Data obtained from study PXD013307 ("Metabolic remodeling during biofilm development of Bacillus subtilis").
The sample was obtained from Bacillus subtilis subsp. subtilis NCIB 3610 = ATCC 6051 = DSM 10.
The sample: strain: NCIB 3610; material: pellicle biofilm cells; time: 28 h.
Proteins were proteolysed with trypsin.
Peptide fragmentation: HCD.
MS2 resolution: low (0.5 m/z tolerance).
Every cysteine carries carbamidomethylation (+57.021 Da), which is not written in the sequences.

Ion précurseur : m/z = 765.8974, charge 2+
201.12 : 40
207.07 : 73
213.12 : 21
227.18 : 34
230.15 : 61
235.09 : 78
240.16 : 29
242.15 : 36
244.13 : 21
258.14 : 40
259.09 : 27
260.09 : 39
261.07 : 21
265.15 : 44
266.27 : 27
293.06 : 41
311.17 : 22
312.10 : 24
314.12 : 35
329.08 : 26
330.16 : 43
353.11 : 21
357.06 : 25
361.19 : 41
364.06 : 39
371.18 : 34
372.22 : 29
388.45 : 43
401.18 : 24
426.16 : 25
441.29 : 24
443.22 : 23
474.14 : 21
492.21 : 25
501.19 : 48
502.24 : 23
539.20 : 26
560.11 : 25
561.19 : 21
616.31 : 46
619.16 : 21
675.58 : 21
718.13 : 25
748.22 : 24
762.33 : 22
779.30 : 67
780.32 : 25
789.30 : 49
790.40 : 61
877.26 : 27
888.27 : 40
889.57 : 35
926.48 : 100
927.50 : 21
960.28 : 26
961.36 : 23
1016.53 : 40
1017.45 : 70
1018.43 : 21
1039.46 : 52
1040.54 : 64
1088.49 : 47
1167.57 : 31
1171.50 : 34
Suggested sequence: YAEQLFYDLQLK
ID confidence: secure, 99%
Could also be: n/a
Monoisotopic mass: 1529.7766 Da
Mass error: +2.4 ppm
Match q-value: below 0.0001
Measured neutral mass: 1529.780 Da
Order not fixed by the main ion series: Y1-A2, L9-Q10, L11-K12
Annotation:
a2 207.07
b2 235.09
y2 260.09
b3 364.06
b4-H2O 474.14
b4 492.21
y4 501.19
y5 616.31
y6-NH3 762.33
y6 779.30
y6 iso1 780.32
y7 926.48
y7 iso1 927.50
y8 1039.46
y9 1167.57